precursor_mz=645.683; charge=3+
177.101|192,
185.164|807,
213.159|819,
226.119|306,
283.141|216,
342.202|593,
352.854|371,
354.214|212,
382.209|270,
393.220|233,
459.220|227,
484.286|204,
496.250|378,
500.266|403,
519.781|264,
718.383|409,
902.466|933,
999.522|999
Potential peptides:
* LVEVPQGVNPPSPLDAFR (confidence 90%)
PTMs: none; Formula: C88H139N23O26; Theoretical neutral mass: 1934.0262 Da; Share of listed intensity explained: 81%; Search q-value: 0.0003; From protein: General negative regulator of transcription subunit 3 (NOT3, P06102); Position in protein: 646-663; Observed mass: 1934.027 Da
Peak identities: 999.522 is y9, 902.466 is y8, 213.159 is b2, 185.164 is a2, 342.202 is b3, 718.383 is y6, 500.266 is y9^2, 496.250 is PQGVN internal, 226.119 is PQ internal, 382.209 is VPQG internal, 393.220 is y3, 283.141 is PQG internal

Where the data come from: The analysed material came from Saccharomyces cerevisiae. Recorded for this sample: strain: BY4741; material: cells; genotype: MAK3-protein A tagged; treatment: bait Mak3p (NatC); extract: IgG affinity purification of translating ribosomes (sel-TRAP). The digest was prepared with trypsin. Instrument: Q Exactive (fragmentation by HCD).